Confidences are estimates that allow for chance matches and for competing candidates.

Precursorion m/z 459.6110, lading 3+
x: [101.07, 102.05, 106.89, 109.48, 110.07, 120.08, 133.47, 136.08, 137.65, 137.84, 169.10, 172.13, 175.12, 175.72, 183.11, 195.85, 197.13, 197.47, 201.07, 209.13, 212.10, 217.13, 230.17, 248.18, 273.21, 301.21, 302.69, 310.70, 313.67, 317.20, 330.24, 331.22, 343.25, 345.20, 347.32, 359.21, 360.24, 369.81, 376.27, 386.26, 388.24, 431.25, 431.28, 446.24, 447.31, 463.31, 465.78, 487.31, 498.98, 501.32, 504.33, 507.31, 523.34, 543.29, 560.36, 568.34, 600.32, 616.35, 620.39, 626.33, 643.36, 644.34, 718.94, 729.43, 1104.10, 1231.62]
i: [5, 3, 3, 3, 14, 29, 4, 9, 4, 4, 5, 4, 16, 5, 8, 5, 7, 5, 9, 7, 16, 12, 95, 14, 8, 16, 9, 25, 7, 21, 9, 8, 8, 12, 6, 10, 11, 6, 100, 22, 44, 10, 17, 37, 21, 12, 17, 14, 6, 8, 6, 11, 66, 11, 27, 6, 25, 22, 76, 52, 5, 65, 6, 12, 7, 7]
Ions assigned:
imm(E) 102.05
imm(F) 120.08
cleaved tag 230.17
y3++ 310.70
b1 317.20
y1 376.27
b2 446.24
y2 523.34
b3 543.29
a4 616.35
y3 620.39
b4-H2O 626.33
b4 644.34
Proposed peptides:
1. [+229.1629]-SEPTIPFK[+229.1629] (0.99)
Modified residues: a TMT 6/10/11-plex tag on the N-terminus and a TMT 6/10/11-plex tag on K8; Calculated monoisotopic mass: 1375.8117 Da; Mass error: -0.4 ppm; Bond coverage: 7 of 7; Protein's organism: Felis catus; Measured neutral mass: 1375.811 Da; Order not shown by the fragments: none

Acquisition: The analysed material came from Felis catus. Sample details: material: kidney cortex. Digestion: trypsin. Measurements were performed with Orbitrap Fusion Lumos as the instrument.